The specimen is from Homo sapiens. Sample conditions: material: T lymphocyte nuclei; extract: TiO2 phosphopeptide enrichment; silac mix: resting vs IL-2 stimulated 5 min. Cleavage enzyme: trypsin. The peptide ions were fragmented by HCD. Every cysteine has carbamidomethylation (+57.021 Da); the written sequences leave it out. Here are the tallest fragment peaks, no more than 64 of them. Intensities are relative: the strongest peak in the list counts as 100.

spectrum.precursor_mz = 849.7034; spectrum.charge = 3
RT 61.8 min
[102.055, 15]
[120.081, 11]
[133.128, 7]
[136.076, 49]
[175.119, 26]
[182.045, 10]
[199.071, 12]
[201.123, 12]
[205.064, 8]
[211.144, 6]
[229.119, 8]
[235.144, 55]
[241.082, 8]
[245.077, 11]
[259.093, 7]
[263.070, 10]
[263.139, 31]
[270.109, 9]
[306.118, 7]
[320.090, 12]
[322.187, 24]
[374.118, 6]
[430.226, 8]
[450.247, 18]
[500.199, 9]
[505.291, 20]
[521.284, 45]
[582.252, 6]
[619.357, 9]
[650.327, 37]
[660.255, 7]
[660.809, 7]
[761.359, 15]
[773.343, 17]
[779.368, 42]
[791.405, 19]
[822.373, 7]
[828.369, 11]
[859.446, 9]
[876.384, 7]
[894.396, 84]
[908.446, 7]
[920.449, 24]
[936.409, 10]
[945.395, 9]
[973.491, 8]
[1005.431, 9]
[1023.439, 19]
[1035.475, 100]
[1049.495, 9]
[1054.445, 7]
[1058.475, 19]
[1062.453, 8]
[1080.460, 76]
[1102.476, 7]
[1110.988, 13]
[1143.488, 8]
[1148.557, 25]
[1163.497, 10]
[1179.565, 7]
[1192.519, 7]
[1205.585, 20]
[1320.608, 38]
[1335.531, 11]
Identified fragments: 1035.475 (b9), 894.396 (y7), 1080.460 (y9), 235.144 (a2), 136.076 (imm. Y), 521.284 (y4), 779.368 (y6), 1320.608 (b12), 650.327 (y5), 263.139 (b2), 175.119 (y1), 1148.557 (b10), 920.449 (b8), 322.187 (y2), 1205.585 (b11), 791.405 (b7), 1023.439 (y8), 450.247 (y3), 761.359 (y6-H2O), 102.055 (imm. E), 201.123 (internal LS), 320.090 (internal GDM(+15.99)), 245.077 (internal DE), 828.369 (p-CH4SO+++), 120.081 (imm. F), 1163.497 (y10-CH4SO), 263.070 (internal DM(+15.99)), 619.357 (b5), 1005.431 (y8-H2O), 229.119 (internal DL), 205.064 (internal M(+15.99)G), 1062.453 (y9-H2O), 241.082 (internal EE-H2O), 259.093 (internal EE), 876.384 (y7-H2O), 660.809 (b12++), 374.118 (internal EDE)
Call: VYLSRGDEDLGDM(+15.99)GEDEEAQFR - confident
Modified residues: oxidation on M13 | Formula: C105H159N29O43S | Mass error: +0.6 ppm | Protein match: EF-hand calcium-binding domain-containing protein 4B (CRACR2A, Q9BSW2) | Residues: 140-161 | Organism: Homo sapiens | Precursor neutral mass: 2546.088 Da